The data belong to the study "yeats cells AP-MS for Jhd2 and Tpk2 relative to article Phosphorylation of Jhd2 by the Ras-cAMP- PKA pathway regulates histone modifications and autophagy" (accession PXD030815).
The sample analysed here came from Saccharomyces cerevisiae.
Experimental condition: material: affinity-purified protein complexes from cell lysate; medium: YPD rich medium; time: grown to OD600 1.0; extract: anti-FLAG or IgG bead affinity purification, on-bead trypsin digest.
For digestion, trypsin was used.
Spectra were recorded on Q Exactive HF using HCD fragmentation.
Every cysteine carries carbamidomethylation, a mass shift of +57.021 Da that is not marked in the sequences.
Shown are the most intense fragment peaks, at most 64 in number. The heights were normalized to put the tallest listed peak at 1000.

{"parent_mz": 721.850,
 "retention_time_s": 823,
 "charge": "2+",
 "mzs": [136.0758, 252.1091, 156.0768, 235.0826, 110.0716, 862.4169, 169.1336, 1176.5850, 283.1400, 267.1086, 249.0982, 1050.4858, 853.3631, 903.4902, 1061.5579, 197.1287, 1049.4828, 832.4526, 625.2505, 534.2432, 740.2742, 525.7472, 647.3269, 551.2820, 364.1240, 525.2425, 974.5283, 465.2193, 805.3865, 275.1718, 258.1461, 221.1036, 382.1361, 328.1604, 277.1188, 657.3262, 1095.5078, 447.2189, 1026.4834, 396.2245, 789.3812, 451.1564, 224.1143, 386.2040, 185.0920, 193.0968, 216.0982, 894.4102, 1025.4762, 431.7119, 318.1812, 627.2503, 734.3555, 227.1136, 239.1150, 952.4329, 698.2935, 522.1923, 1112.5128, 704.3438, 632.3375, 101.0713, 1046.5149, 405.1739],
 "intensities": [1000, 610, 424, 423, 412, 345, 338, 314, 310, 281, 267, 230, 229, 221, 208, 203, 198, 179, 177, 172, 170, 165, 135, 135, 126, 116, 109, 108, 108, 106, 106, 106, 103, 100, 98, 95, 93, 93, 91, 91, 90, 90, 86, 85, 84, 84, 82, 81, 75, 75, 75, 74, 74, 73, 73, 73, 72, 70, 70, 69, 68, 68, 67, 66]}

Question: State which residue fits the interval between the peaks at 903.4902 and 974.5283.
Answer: The gap amounts to 71.0381; the matching residue is alanine (A) at residue mass 71.0371.

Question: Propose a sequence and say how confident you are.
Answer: EHDSAASLEQSLR
How sure: 99%
Other contenders: none in contention

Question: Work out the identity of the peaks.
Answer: 101.07 is immonium Q | 110.07 is immonium H | 239.12 is a2 | 249.10 is b2-H2O | 267.11 is b2 | 364.12 is b3-H2O | 382.14 is b3 | 451.16 is b4-H2O | 522.19 is b5-H2O | 632.34 is y5 | 657.33 is y12^2 | 832.45 is y7 | 903.49 is y8 | 974.53 is y9 | 1061.56 is y10 | 1176.59 is y11

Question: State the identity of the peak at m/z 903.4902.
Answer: The identity of the m/z 903.4902 peak is y8: the last 8 residues (ASLEQSLR), charge 1+.